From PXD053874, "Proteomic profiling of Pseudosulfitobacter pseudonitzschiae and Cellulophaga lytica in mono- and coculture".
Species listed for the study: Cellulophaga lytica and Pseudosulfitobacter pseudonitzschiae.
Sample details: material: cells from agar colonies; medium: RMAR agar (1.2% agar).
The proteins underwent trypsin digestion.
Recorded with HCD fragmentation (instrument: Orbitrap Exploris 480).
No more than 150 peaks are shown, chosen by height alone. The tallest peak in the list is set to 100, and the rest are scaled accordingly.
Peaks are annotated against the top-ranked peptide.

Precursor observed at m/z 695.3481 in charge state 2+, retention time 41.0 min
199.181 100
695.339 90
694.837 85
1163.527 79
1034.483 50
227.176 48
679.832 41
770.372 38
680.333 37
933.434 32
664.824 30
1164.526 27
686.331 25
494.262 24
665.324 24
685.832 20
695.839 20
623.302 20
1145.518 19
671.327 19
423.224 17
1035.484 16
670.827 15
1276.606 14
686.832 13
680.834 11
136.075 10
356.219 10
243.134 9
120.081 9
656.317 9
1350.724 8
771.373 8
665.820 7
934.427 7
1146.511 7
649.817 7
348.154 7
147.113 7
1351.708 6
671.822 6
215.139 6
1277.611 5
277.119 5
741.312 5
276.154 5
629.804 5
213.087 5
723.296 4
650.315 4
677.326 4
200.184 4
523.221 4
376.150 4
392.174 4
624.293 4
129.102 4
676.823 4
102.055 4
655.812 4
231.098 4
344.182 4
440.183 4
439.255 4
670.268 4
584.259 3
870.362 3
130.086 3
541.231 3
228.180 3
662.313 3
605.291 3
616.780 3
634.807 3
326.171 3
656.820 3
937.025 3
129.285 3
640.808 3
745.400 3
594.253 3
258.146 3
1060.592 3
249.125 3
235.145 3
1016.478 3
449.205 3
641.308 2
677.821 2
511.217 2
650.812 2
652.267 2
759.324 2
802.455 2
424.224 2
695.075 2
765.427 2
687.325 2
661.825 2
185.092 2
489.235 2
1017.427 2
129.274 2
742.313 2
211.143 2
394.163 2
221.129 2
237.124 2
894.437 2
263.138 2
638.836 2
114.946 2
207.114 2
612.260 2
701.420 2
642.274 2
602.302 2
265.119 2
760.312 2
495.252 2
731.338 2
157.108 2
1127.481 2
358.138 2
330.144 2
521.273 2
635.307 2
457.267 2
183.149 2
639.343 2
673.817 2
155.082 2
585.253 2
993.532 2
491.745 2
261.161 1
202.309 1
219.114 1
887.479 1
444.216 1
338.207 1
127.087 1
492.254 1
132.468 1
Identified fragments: [(102.055, "imm(E)"), (120.081, "imm(F)"), (129.102, "y1-18"), (130.086, "y1-17"), (136.075, "imm(Y)"), (147.113, "y1"), (199.181, "a2"), (200.184, "a2+i"), (213.087, "int(ET-18)"), (215.139, "int(LE-28)"), (219.114, "int(AF)"), (227.176, "b2"), (228.180, "b2+i"), (231.098, "int(ET)"), (237.124, "int(TY-28)"), (243.134, "int(LE)"), (249.125, "int(FE-28)"), (258.146, "y2-18"), (265.119, "int(TY)"), (276.154, "y2"), (277.119, "int(FE)"), (326.171, "int(LET-18)"), (330.144, "int(FEA-18)"), (338.207, "b3-18"), (344.182, "int(LET)"), (348.154, "int(FEA)"), (356.219, "b3"), (376.150, "int(ETY-18)"), (394.163, "int(ETY)"), (423.224, "y3"), (424.224, "y3+i"), (439.255, "b4-18"), (440.183, "int(YFE)"), (457.267, "b4"), (494.262, "y4"), (511.217, "int(YFEA)"), (541.231, "int(ETYF)"), (605.291, "y5-18"), (623.302, "y5"), (629.804, "y10-18^2"), (770.372, "y6"), (771.373, "y6+i"), (933.434, "y7"), (1016.478, "y8-18"), (1034.483, "y8"), (1035.484, "y8+i"), (1145.518, "y9-18"), (1146.511, "y9-18+i"), (1163.527, "y9"), (1164.526, "y9+i"), (1276.606, "y10"), (1277.611, "y10+i")]
ID: LLETYFEAFEK
Probability correct: 0.90
Chemical formula: C67H96N12O20; Calculated mass: 1388.6864 Da; Matched intensity: 50%; Cleavages seen: 10 of 10; Source protein: Dipeptidyl carboxypeptidase (Celly_2846, F0RBL3); Residues: 167-177; Organism: Cellulophaga lytica